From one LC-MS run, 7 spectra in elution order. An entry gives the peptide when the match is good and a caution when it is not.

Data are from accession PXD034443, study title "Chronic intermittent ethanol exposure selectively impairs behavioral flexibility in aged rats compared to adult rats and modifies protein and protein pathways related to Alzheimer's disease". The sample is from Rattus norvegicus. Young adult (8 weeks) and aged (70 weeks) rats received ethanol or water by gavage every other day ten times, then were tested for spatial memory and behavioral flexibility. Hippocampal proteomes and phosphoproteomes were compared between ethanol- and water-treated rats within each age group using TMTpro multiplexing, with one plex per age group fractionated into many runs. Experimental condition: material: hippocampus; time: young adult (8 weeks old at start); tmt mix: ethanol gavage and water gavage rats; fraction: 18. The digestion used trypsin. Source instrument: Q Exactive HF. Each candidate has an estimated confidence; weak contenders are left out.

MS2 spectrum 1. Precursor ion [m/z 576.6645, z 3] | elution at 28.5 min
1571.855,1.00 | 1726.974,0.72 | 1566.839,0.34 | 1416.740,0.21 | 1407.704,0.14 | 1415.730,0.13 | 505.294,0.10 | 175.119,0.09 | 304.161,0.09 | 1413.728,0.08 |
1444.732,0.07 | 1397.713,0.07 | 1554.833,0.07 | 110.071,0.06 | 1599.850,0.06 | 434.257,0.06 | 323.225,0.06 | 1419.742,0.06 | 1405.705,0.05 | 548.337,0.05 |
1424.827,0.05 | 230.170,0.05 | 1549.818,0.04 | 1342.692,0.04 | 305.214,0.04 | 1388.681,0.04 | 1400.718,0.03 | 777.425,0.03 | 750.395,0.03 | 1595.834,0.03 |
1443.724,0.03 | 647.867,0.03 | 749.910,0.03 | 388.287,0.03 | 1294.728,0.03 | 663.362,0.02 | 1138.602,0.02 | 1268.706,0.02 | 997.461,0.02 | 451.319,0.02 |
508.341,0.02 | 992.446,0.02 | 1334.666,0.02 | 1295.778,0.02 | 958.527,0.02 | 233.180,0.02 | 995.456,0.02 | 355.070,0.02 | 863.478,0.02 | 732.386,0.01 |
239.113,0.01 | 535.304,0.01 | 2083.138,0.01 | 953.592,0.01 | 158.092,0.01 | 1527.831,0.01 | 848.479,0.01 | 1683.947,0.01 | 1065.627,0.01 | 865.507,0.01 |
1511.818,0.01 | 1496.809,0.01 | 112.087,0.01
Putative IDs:
- (tmtpro)-ETQSIK(tmtpro)EER (90%)
Explained intensity: 12%
Assigned peaks:
175.119 → y(1)
304.161 → y(2)
434.257 → b(1)
1424.827 → b(7)
305.214 → intact tag
750.395 → b(4)
647.867 → y(8)^2+
1294.728 → y(8)
663.362 → b(3)
1295.778 → b(6)
863.478 → b(5)
732.386 → b(4)-18
535.304 → b(2)
158.092 → y(1)-17
848.479 → y(4)-17
1065.627 → y(6)
865.507 → y(4)
112.087 → immonium R-17

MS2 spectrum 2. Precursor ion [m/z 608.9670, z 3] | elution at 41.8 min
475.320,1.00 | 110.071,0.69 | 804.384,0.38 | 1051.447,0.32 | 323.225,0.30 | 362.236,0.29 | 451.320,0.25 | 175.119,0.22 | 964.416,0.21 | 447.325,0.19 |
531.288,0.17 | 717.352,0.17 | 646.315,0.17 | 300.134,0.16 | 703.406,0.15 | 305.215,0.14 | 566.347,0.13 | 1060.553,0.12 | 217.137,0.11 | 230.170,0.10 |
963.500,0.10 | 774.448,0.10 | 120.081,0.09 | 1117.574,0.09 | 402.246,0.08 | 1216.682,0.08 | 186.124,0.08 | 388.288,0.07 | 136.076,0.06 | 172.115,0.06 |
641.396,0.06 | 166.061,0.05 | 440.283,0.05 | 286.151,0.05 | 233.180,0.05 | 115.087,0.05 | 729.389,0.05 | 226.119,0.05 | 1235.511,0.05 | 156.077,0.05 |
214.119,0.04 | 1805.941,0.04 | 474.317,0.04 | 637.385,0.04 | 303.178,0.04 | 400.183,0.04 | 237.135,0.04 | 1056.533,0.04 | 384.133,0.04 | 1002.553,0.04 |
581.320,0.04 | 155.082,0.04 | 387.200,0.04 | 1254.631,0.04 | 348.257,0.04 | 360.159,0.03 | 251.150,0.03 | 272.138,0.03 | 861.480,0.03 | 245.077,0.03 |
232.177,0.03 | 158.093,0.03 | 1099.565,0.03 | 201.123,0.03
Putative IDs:
- (tmtpro)-GLPW(ox)SC(cam)SADEVQR (60%)
- (tmtpro)-GLP(ox)WSC(cam)SADEVQR (10%)
- something unlisted (30%)
Localization is not certain.
Assigned peaks for the first candidate:
475.320 → b(2)
804.384 → y(7)
1051.447 → y(9)
362.236 → b(1)
175.119 → y(1)
964.416 → y(8)
447.325 → a(2)
531.288 → y(4)
717.352 → y(6)
646.315 → y(5)
300.134 → int PW(ox)
305.215 → intact tag
774.448 → b(4)
402.246 → y(3)
286.151 → y(2)-17
1235.511 → y(10)-18
303.178 → y(2)
272.138 → int PW(ox)-28
861.480 → b(5)
245.077 → int DE
158.093 → y(1)-17

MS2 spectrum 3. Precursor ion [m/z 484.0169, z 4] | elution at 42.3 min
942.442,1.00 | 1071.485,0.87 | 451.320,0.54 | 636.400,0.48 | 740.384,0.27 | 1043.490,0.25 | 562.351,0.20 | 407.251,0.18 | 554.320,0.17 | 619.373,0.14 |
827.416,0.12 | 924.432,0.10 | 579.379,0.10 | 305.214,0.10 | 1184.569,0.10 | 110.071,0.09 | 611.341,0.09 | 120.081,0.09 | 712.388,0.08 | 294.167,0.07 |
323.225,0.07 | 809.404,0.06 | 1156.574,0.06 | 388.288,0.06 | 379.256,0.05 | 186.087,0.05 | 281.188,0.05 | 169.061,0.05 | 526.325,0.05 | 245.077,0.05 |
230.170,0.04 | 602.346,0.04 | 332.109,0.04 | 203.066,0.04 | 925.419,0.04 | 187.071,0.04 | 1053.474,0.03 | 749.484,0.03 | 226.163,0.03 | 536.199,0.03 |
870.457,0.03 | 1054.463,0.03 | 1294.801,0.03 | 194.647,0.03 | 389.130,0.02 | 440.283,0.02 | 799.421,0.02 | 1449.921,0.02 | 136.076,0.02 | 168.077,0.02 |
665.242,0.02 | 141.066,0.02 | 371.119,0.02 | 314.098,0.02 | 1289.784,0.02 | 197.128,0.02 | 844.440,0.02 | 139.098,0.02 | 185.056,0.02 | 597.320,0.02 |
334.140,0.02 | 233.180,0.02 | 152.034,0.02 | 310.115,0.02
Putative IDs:
- RHIFGESDELIGQK(tmtpro) (99%)
Explained intensity: 90%
Assigned peaks:
942.442 → b(8)
1071.485 → b(9)
451.320 → y(1)
636.400 → y(3)
740.384 → b(6)
1043.490 → a(9)
562.351 → y(2)-17
407.251 → b(3)
554.320 → b(4)
619.373 → y(3)-17
827.416 → b(7)
924.432 → b(8)-18
579.379 → y(2)
305.214 → intact tag
1184.569 → b(10)
110.071 → immonium H
611.341 → b(5)
120.081 → immonium F
712.388 → a(6)
294.167 → b(2)
809.404 → b(7)-18
1156.574 → a(10)
379.256 → a(3)
186.087 → int GQ
169.061 → int GE-18
526.325 → a(4)
245.077 → int DE
332.109 → int ESD
203.066 → int SD
925.419 → b(8)-17
187.071 → int GE
1053.474 → b(9)-18
749.484 → y(4)
226.163 → y(1)^2+
1054.463 → b(9)-17
389.130 → int GESD
799.421 → a(7)
314.098 → int ESD-18
185.056 → int SD-18
334.140 → int FGE

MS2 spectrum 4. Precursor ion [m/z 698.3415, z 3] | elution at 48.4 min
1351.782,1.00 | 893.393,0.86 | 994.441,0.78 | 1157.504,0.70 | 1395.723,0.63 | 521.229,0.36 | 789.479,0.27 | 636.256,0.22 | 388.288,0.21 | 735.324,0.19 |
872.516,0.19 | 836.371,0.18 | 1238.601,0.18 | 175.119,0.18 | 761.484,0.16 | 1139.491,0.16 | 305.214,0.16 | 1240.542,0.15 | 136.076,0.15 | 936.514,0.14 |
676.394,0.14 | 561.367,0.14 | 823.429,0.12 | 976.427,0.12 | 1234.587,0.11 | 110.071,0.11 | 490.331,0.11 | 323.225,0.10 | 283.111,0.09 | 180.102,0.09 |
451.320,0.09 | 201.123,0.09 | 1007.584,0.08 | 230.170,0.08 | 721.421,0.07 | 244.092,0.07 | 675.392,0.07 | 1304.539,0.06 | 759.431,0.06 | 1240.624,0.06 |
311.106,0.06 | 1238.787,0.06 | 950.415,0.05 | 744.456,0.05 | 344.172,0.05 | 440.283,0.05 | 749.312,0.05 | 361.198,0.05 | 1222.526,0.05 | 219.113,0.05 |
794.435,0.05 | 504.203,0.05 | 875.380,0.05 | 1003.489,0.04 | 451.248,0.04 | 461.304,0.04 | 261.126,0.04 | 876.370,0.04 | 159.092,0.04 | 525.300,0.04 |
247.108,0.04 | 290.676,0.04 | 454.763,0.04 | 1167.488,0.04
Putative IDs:
- K(tmtpro)GADIM(ox)YTGTVDC(cam)WR (85%)
- (tmtpro)-KGADIM(ox)YTGTVDC(cam)WR (10%)
Localization is not certain.
Explained intensity: 62%
Assigned peaks for the first candidate:
893.393 → y(7)
994.441 → y(8)
1157.504 → y(9)
521.229 → y(3)
789.479 → b(5)
636.256 → y(4)
735.324 → y(5)
872.516 → b(6)-64
836.371 → y(6)
175.119 → y(1)
761.484 → a(5)
1139.491 → y(9)-18
305.214 → intact tag
1240.542 → y(10)-64
136.076 → immonium Y
936.514 → b(6)
676.394 → b(4)
561.367 → b(3)
976.427 → y(8)-18
490.331 → b(2)
283.111 → int M(ox)Y-28
201.123 → int TV
244.092 → int GAD
1304.539 → y(10)
1240.624 → b(9)-17
311.106 → int M(ox)Y
344.172 → y(2)-17
361.198 → y(2)
504.203 → y(3)-17
875.380 → y(7)-18
261.126 → int IM(ox)
876.370 → y(7)-17
159.092 → immonium W

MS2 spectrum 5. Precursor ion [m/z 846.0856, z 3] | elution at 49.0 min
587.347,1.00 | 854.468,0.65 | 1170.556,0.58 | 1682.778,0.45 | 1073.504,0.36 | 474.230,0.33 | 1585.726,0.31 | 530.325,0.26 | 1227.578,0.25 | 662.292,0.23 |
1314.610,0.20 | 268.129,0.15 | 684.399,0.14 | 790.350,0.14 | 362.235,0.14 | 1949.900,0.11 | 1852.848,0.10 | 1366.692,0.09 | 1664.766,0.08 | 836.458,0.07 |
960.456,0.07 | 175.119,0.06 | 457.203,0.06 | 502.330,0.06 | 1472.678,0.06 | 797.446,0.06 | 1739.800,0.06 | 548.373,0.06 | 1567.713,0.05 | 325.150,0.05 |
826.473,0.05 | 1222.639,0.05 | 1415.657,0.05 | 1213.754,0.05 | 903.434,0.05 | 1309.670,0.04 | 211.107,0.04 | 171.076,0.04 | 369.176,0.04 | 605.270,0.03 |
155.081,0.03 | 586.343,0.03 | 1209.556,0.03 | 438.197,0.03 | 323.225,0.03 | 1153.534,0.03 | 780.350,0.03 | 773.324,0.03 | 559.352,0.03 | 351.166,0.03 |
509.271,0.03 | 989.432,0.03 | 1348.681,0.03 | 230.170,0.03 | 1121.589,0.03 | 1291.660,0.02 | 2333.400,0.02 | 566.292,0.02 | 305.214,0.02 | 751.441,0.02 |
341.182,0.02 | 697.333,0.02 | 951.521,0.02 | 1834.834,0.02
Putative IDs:
- (tmtpro)-GPAGPP(ox)GPP(ox)GTSGPP(ox)GLQGMP(ox)GER (75%)
- something unlisted (25%)
Assigned peaks:
587.347 → b(4)
854.468 → b(7)
1170.556 → y(11)
1682.778 → y(17)
1073.504 → y(10)
474.230 → y(4)
1585.726 → y(16)
530.325 → b(3)
1227.578 → y(12)
662.292 → y(6)
1314.610 → y(13)
268.129 → int GPP(ox)
684.399 → b(5)
790.350 → y(7)
362.235 → b(1)
1949.900 → y(20)
1852.848 → y(19)
1366.692 → b(13)
1664.766 → y(17)-18
836.458 → b(7)-18
960.456 → y(9)
175.119 → y(1)
457.203 → y(4)-17
502.330 → a(3)
1472.678 → y(15)
797.446 → b(6)
1739.800 → y(18)
1567.713 → y(16)-18
325.150 → int GPP(ox)G
826.473 → a(7)
1222.639 → b(11)
1415.657 → y(14)
903.434 → y(8)
1309.670 → b(12)
211.107 → int PP(ox)
171.076 → int P(ox)G
369.176 → int PP(ox)GT
605.270 → y(5)
155.081 → int GP
1209.556 → y(12)-18
438.197 → int P(ox)GPP(ox)G
1153.534 → y(11)-17
773.324 → y(7)-17
559.352 → a(4)
509.271 → int PP(ox)GLQ
1348.681 → b(13)-18
1121.589 → b(10)
1291.660 → b(12)-18
566.292 → int PP(ox)GLQG
305.214 → intact tag
951.521 → b(8)
1834.834 → y(19)-18

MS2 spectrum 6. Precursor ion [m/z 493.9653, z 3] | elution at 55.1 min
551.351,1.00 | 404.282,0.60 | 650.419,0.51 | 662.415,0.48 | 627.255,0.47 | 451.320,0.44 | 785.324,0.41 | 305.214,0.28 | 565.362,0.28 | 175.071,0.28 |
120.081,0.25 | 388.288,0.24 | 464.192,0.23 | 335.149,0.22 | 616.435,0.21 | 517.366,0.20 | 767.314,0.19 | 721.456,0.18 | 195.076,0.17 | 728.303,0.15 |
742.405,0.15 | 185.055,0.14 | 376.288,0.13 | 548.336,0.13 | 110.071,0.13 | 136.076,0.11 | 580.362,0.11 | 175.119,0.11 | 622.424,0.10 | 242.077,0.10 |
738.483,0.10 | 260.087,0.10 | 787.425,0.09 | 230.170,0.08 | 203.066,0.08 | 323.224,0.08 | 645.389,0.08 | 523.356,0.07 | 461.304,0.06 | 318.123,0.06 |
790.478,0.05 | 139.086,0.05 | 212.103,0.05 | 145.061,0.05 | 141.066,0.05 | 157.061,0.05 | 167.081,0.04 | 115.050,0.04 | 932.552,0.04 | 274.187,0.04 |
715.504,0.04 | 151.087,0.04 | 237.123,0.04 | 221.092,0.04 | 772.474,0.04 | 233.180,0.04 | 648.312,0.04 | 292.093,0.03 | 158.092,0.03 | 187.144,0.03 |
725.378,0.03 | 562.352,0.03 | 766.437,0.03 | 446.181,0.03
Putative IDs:
- (tmtpro)-VFVAN(-nh3)PNK(tmtpro) (75%)
- something unlisted (25%)
Assigned peaks:
551.351 → b(2)
404.282 → b(1)
650.419 → b(3)
662.415 → y(3)
451.320 → y(1)
305.214 → intact tag
565.362 → y(2)
120.081 → immonium F
721.456 → b(4)
195.076 → int N(-nh3)P
742.405 → y(4)-17
376.288 → a(1)
548.336 → y(2)-17
622.424 → a(3)
645.389 → y(3)-17
523.356 → a(2)
212.103 → int PN
167.081 → int N(-nh3)P-28

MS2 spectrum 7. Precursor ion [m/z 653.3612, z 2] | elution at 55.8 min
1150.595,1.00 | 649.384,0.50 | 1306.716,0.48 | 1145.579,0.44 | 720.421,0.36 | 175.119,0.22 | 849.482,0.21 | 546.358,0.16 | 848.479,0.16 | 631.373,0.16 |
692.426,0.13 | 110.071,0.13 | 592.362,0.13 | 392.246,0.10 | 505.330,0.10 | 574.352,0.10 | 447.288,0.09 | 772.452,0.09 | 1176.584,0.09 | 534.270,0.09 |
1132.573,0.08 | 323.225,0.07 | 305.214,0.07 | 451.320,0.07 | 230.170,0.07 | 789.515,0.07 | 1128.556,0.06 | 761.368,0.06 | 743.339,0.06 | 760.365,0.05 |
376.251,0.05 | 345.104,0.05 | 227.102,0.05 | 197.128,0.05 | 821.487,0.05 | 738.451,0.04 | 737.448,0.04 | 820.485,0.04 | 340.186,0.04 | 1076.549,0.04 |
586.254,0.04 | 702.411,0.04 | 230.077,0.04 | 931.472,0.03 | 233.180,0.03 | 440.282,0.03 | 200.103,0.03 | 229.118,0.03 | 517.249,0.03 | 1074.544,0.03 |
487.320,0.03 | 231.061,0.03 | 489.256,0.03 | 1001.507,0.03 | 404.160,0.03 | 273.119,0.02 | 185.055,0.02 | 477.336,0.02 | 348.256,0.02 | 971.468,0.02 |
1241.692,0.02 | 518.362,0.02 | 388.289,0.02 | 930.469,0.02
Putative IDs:
- (tmtpro)-AAVPEIMDR (55%)
- something unlisted (45%)
Assigned peaks:
175.119 → y(1)
546.358 → b(3)
447.288 → b(2)
772.452 → b(5)
534.270 → y(4)
305.214 → intact tag
743.339 → y(6)-17
760.365 → y(6)
376.251 → b(1)
517.249 → y(4)-17
404.160 → y(3)-17
273.119 → y(2)-17
348.256 → a(1)
518.362 → a(3)
930.469 → y(8)